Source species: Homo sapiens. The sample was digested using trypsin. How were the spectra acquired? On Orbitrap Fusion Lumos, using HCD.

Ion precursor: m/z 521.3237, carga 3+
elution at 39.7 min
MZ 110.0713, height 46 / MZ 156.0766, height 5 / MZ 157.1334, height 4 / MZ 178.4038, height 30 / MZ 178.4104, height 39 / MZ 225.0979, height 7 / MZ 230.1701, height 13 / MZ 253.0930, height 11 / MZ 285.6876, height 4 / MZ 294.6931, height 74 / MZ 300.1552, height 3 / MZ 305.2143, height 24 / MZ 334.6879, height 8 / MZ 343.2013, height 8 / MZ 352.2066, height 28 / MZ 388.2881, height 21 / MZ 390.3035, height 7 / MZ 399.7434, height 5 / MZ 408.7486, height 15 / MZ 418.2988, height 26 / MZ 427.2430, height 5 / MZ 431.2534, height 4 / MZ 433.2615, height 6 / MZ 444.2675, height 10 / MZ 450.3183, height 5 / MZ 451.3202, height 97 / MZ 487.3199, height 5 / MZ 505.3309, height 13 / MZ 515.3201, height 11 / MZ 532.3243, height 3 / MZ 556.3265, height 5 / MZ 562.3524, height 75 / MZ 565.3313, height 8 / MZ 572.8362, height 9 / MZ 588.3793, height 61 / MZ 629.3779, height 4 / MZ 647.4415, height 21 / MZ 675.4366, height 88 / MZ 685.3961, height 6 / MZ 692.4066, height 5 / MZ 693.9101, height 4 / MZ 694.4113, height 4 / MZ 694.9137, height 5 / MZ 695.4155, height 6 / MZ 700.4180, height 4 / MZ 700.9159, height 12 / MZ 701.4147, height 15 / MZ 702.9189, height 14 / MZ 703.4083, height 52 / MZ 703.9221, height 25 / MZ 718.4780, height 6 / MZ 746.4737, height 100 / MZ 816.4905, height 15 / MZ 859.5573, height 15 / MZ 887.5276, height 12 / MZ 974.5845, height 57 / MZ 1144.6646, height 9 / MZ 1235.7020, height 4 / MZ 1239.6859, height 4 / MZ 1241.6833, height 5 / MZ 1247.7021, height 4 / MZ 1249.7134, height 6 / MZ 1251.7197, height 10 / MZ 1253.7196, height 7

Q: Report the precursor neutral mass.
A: M = (m/z − 1.00728) × 3 = 1560.949 Da.

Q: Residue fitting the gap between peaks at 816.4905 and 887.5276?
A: Measured gap 71.0371 versus residue mass 71.0371: a match to alanine (A).

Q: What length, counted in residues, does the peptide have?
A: 9 amino acid residues.

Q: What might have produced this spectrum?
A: (tmtpro)-LSGLALDHK(tmtpro)
Reliability: 0.99

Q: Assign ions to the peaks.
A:
110.0713: imm H
225.0979: internal DH-CO
253.0930: internal DH
294.6931: y2++
300.1552: internal ALD
305.2143: intact tag
343.2013: y3-H2O++
352.2066: y3++
390.3035: a1
399.7434: y4-H2O++
408.7486: y4++
418.2988: b1
444.2675: y5++
451.3202: y1
487.3199: b2-H2O
505.3309: b2
515.3201: prec-H2O+++
556.3265: b8++
562.3524: b3
572.8362: y8++
588.3793: y2
647.4415: a4
675.4366: b4
685.3961: y3-H2O
703.4083: y3
718.4780: a5
746.4737: b5
816.4905: y4
859.5573: b6
887.5276: y5
974.5845: b7
1144.6646: y8

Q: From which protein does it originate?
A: Large neutral amino acids transporter small subunit 3 (SLC43A1, O75387), residues 236 to 244.

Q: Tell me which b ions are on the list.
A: b1, b2, b3, b4, b5, b6, b7 and b8.

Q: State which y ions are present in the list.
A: y1, y2, y3, y4, y5 and y8.

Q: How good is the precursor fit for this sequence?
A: A theoretical m/z of 521.3234 puts the error at +0.5 ppm.